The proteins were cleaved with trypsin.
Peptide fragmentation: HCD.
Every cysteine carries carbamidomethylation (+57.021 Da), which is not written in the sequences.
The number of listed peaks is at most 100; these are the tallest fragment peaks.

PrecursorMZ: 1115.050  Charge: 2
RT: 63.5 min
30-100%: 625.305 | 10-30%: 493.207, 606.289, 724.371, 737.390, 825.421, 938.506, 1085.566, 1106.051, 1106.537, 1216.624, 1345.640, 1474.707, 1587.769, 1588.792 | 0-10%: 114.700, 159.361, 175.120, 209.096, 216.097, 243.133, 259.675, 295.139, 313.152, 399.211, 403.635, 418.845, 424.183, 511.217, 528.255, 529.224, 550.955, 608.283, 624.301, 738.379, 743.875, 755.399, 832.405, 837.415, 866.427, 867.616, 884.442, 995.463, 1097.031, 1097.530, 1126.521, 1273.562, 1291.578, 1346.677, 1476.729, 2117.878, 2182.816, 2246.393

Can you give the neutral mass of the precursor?
By the relation M = (m/z − 1.00728) × 2, M is 2228.085 Da.

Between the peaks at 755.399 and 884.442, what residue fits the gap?
A difference of 129.043 is observed; it matches glutamate (E), residue mass 129.043.

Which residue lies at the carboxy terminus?
It is arginine (R).

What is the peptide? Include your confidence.
EPSQSLLEEMFLTVPESHR - high, 99%

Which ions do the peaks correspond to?
y1: 175.120
b2-H2O: 209.096
SQ internal: 216.097
LE internal: 243.133
PSQ-H2O internal: 295.139
PSQ internal: 313.152
y3: 399.211
b4-H2O: 424.183
b5-H2O: 511.217
y4: 528.255
b5: 529.224
y5-NH3: 608.283
b6-H2O: 624.301
y5: 625.305
y6: 724.371
b7-H2O: 737.390
b7-NH3: 738.379
b7: 755.399
y7: 825.421
b8-H2O: 866.427
b8: 884.442
y8: 938.506
b9-H2O: 995.463
y9: 1085.566
prec-H2O++: 1106.051
prec-NH3++: 1106.537
b10-H2O: 1126.521
y10: 1216.624
b11-H2O: 1273.562
b11: 1291.578
y11: 1345.640
y12: 1474.707
y13: 1587.769